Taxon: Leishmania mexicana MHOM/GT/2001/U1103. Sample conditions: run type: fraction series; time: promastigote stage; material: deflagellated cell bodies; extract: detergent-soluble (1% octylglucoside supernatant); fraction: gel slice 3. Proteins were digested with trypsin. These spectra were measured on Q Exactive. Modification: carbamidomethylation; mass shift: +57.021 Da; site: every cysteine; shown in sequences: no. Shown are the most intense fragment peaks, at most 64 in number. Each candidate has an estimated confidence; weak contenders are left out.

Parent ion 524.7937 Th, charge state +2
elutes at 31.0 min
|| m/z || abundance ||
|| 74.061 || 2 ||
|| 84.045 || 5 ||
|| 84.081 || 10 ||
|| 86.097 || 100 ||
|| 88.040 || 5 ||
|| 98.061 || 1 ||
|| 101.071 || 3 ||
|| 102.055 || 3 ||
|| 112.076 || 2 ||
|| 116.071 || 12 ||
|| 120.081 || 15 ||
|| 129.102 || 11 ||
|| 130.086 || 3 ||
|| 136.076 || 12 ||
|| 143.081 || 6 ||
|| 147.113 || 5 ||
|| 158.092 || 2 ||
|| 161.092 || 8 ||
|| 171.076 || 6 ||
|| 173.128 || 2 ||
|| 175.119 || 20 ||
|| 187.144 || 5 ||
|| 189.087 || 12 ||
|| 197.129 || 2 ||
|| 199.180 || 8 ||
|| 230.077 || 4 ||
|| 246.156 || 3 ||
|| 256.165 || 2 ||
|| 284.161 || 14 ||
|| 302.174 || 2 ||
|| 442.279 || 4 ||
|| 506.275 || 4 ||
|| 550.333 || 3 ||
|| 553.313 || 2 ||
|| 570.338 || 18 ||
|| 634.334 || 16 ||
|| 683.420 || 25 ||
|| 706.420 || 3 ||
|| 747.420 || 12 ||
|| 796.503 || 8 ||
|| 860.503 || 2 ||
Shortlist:
  STIIQM(+15.99)LAR (prob. 0.99)
Mods: oxidation on M6 | Chemical formula: C44H81N13O14S | Matched intensity: 70% | Bonds covered: 6 of 8 | Protein's organism: Leishmania mexicana | Order not shown by the fragments: S1-T2, M6-L7
Ion assignments: 74.061 (imm T); 84.045 (imm Q-NH3); 86.097 (imm L/I); 101.071 (imm Q); 158.092 (y(1)-NH3); 161.092 (a(2)); 171.076 (b(2)-H2O); 175.119 (y(1)); 189.087 (b(2)); 246.156 (y(2)); 284.161 (b(3)-H2O); 302.174 (b(3)); 442.279 (y(4)-CH4SO); 506.275 (y(4)); 570.338 (y(5)-CH4SO); 634.334 (y(5)); 683.420 (y(6)-CH4SO); 747.420 (y(6)); 796.503 (y(7)-CH4SO); 860.503 (y(7))